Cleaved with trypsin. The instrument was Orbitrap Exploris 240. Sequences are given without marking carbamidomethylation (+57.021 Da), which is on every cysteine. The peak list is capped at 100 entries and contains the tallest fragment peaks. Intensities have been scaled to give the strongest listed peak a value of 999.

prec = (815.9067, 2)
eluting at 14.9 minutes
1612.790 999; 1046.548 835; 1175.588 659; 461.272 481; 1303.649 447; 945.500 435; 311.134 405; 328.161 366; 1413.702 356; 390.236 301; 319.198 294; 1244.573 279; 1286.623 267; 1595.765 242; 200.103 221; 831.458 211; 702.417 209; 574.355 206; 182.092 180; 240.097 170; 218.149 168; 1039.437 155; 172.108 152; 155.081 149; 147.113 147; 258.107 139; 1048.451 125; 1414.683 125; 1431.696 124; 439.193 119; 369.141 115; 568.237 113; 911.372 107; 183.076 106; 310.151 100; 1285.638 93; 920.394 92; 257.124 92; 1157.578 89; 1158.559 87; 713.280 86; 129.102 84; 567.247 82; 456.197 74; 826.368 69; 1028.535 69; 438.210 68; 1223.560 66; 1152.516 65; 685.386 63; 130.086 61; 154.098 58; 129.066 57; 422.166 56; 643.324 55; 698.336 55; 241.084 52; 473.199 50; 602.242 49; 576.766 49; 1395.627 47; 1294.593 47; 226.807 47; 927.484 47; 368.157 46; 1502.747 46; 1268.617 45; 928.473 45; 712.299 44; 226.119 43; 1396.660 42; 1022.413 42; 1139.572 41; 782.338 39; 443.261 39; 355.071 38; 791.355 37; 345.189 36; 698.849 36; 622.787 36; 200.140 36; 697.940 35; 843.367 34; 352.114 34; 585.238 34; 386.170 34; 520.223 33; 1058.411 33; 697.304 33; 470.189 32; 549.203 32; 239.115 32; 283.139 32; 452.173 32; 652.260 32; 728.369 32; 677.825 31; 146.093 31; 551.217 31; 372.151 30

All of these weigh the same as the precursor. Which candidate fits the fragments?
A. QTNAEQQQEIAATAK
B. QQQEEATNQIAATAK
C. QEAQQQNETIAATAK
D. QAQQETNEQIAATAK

Select D (QAQQETNEQIAATAK). In terms of matched b and y ions, the counts are 8 for A, 9 for B, 9 for C and 16 for D.

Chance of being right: 99%
What each peak is: y1-H2O = 129.102; y1-NH3 = 130.086; y1 = 147.113; a2 = 172.108; b2-H2O = 182.092; b2-NH3 = 183.076; b2 = 200.103; y2-H2O = 200.140; y2 = 218.149; int QE-H2O = 240.097; int QQ = 257.124; int QE = 258.107; b3-H2O = 310.151; b3-NH3 = 311.134; y3 = 319.198; b3 = 328.161; int QQE-H2O = 368.157; int NEQ = 372.151; int QQE = 386.170; y4 = 390.236; b4-H2O = 438.210; b4-NH3 = 439.193; y5-H2O = 443.261; y5 = 461.272; int QETN = 473.199; b5-H2O = 567.247; b5-NH3 = 568.237; y6 = 574.355; y12-H2O 2+ = 643.324; y7-NH3 = 685.386; y7 = 702.417; b7-H2O = 782.338; y8 = 831.458; y9-H2O = 927.484; y9-NH3 = 928.473; y9 = 945.500; y10-H2O = 1028.535; b9-H2O = 1039.437; y10 = 1046.548; b10-H2O = 1152.516; y11-H2O = 1157.578; y11-NH3 = 1158.559; y11 = 1175.588; b11-H2O = 1223.560; y12-H2O = 1285.638; y12-NH3 = 1286.623; b12-H2O = 1294.593; y12 = 1303.649; y13-H2O = 1413.702; y13-NH3 = 1414.683; y13 = 1431.696; y14 = 1502.747